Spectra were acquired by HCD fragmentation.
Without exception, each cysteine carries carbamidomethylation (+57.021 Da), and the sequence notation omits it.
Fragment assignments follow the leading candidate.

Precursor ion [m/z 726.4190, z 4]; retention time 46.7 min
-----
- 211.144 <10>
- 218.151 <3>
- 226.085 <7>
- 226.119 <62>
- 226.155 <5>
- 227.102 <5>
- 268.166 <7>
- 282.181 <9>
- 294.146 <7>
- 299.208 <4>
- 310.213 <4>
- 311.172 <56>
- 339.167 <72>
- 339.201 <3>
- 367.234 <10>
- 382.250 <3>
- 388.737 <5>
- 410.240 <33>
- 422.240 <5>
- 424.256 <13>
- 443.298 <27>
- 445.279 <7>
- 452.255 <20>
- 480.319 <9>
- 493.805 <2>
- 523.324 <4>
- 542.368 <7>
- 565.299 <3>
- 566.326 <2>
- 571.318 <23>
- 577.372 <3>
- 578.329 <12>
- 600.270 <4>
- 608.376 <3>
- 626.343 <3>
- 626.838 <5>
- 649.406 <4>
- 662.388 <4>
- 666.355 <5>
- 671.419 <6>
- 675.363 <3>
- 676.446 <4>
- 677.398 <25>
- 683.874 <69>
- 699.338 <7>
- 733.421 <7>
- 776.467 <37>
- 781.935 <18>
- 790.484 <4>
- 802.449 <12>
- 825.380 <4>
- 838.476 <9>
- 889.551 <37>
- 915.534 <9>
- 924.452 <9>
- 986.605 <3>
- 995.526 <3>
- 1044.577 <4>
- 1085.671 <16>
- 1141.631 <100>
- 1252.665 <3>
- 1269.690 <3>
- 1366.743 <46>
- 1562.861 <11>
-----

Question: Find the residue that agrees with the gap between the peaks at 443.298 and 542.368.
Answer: They sit 99.070 apart, and that matches valine (V) (residue mass 99.068).

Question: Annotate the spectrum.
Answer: 218.151 -> y2, 443.298 -> y4, 542.368 -> y5, 802.449 -> y7, 915.534 -> y8, 1044.577 -> y9, 1141.631 -> y10, 571.318 -> y10 2+, 1269.690 -> y11, 1366.743 -> y12, 683.874 -> y12 2+, 1562.861 -> y14, 781.935 -> y14 2+, 838.476 -> y15 2+, 226.085 -> b2, 339.167 -> b3, 452.255 -> b4, 662.388 -> b6, 733.421 -> b7, 1252.665 -> y11-NH3, 626.343 -> y11-H2O 2+, 626.838 -> y11-NH3 2+, 675.363 -> y12-NH3 2+, 311.172 -> a3, 424.256 -> a4, 211.144 -> internal-LP, 226.119 -> internal-QP, 226.155 -> internal-PK, 227.102 -> internal-PE, 268.166 -> internal-PAV, 282.181 -> internal-PLA, 310.213 -> internal-VLP, 367.234 -> internal-PAVV, 410.240 -> internal-PLAQ, 422.240 -> internal-PVPQ, 480.319 -> internal-PAVVL, 565.299 -> internal-PQPEI, 577.372 -> internal-PAVVLP, 578.329 -> internal-PLAQPA, 600.270 -> internal-PEIME, 699.338 -> internal-PEIMEV

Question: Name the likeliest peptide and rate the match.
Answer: (-17.03)-QNILPLAQPAVVLPVPQPEIMEVPKAK 99%

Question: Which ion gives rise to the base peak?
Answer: The identity of the m/z 1141.631 peak is y10: the last 10 residues (PEIMEVPKAK), charge 1+.

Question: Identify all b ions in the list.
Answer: b2, b3, b4, b6 and b7.

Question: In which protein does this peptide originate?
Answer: Beta-casein (CSN2, P05814), residues 79 to 105.